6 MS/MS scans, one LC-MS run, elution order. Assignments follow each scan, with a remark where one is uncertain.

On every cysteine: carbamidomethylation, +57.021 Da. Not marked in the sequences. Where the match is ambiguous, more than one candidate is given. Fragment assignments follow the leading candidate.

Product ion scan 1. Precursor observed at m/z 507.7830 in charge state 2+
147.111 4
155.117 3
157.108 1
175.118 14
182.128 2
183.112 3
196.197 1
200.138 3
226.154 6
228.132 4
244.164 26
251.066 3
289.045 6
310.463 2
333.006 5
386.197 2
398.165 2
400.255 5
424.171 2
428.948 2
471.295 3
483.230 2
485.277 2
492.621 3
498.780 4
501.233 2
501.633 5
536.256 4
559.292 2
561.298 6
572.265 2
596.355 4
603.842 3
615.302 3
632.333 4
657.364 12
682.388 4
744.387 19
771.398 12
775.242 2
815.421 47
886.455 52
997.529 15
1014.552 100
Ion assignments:
- y1, 147.111
- y2, 244.164
- y3, 400.255
- y4, 471.295
- y6, 657.364
- y7, 744.387
- y8, 815.421
- y9, 886.455
- b2, 200.138
- b7, 615.302
- b8, 771.398
- b8^2+, 386.197
- y2-H2O, 226.154
- b2-H2O, 182.128
- b2-NH3, 183.112
- parent-H2O^2+, 498.780
- parent, 1014.552
- internal AK(+27.99), 228.132
Candidate: KAASGEAK(+27.99)PK, probability 0.90
Formula: C43H75N13O15 | Mass error: +0.9 ppm | Observed mass: 1013.551 Da

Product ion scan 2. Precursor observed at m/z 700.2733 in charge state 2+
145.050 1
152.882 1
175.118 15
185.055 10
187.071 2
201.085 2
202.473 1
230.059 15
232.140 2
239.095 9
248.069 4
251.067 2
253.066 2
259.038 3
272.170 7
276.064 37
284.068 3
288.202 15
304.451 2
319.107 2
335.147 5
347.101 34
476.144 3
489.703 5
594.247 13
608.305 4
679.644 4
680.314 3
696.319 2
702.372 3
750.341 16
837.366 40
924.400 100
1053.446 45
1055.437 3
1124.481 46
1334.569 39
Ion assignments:
- y1, 175.118
- y2, 335.147
- y4, 594.247
- y5, 750.341
- y6, 837.366
- y7, 924.400
- y8, 1053.446
- y9, 1124.481
- b2, 276.064
- b3, 347.101
- b4, 476.144
- a2, 248.069
- a3, 319.107
- internal DA, 187.071
- internal AE, 201.085
Candidate: CDAESSK(+27.99)CVCR, probability 0.90
Formula: C51H86N18O22S3 | Mass error: -0.4 ppm | Organism: Homo sapiens | Observed mass: 1398.532 Da

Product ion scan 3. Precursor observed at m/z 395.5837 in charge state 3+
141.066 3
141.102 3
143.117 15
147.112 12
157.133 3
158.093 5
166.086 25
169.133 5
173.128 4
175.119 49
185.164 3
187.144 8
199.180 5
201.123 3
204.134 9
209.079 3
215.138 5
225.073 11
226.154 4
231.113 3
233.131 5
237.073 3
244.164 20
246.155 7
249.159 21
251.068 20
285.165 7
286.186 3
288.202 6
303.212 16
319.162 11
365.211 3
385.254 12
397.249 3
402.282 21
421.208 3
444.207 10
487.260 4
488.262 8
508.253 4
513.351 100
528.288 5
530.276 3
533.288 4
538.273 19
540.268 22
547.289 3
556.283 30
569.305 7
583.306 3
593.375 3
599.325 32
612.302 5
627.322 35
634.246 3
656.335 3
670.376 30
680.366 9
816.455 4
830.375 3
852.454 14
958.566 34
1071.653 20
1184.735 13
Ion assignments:
- y1, 175.119
- y2, 303.212
- y3, 402.282
- y7, 816.455
- y8, 958.566
- y9, 1071.653
- b6, 670.376
- y1-NH3, 158.093
- y2-NH3, 286.186
- y3-NH3, 385.254
- a2, 199.180
- parent, 1184.735
- internal K(+14.02)EGD, 444.207
Candidate: LIK(+14.02)EGDIVKR, probability 0.85
Formula: C53H97N15O15 | Mass error: +0.3 ppm | Organism: Homo sapiens | Observed mass: 1183.729 Da

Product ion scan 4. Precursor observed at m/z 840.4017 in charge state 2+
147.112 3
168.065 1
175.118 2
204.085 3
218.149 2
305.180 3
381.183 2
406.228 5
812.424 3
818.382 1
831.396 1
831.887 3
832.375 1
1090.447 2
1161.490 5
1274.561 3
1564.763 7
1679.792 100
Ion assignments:
- y1, 147.112
- y2, 218.149
- y3, 305.180
- y4, 406.228
- y14, 1564.763
- b9, 1090.447
- b10, 1161.490
- b11, 1274.561
- parent-H2O^2+, 831.396
- parent-NH3^2+, 831.887
- parent, 1679.792
Candidate: DSQEEEK(+14.02)TEALTSAK, probability 0.45 / DSQEE(+14.02)EKTEALTSAK, probability 0.10 / DSQEEE(+14.02)KTEALTSAK, probability 0.10 / DSQEEEKTE(+14.02)ALTSAK, probability 0.10
Observed mass: 1678.789 Da

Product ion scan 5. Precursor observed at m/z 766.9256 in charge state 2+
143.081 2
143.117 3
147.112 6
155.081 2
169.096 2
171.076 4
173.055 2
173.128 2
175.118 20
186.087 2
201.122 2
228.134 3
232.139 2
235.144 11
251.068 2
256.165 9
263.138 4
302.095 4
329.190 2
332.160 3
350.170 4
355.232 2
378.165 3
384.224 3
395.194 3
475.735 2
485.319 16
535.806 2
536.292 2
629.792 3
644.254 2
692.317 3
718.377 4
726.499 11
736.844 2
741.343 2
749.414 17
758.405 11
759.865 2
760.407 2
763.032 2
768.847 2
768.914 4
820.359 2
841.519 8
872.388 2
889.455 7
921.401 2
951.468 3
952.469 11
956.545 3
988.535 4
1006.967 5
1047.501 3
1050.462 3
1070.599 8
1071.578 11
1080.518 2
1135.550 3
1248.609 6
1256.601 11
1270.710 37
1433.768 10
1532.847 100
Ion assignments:
- y1, 175.118
- y4, 485.319
- y6, 726.499
- y7, 841.519
- y8, 956.545
- y9, 1070.599
- y9^2+, 535.806
- y11, 1270.710
- y12, 1433.768
- b2, 263.138
- b3, 350.170
- b6, 692.317
- b3-H2O, 332.160
- a2, 235.144
- parent-NH3^2+, 758.405
- parent, 1532.847
Candidate: VYSLNDDLKPAK(+14.02)R, probability 0.85
Formula: C68H113N19O21 | Mass error: +0.5 ppm | Organism: Homo sapiens | Observed mass: 1531.837 Da

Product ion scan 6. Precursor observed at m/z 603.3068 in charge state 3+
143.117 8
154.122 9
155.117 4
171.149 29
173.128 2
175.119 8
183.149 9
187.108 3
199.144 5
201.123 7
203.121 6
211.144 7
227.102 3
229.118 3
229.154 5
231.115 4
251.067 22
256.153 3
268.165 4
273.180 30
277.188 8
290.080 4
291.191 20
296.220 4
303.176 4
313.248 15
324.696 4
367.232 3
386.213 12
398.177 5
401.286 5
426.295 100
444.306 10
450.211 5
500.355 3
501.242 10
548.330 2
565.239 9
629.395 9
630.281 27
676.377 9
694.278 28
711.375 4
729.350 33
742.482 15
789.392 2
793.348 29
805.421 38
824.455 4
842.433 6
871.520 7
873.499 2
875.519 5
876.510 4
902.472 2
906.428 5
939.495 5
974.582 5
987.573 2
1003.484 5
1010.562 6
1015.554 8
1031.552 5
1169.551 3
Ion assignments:
- y1, 175.119
- y2, 303.176
- y3, 450.211
- y4, 565.239
- y5, 694.278
- y6, 793.348
- y7, 906.428
- y8, 1003.484
- b5, 676.377
- b6, 805.421
- b7, 902.472
- b8, 1015.554
- y3-CH4SO, 386.213
- y4-CH4SO, 501.242
- y5-CH4SO, 630.281
- y6-CH4SO, 729.350
- y7-CH4SO, 842.433
- b4-H2O^2+, 256.153
Candidate: LK(+14.02)SWFEPLVEDM(+15.99)QR, probability 0.80
Observed mass: 1806.899 Da

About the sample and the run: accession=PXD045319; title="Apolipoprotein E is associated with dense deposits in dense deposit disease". The sample is from Homo sapiens. Sample details: material: laser-microdissected glomeruli (FFPE kidney biopsy); clinical group: dense deposit disease. The enzyme used for digestion was trypsin.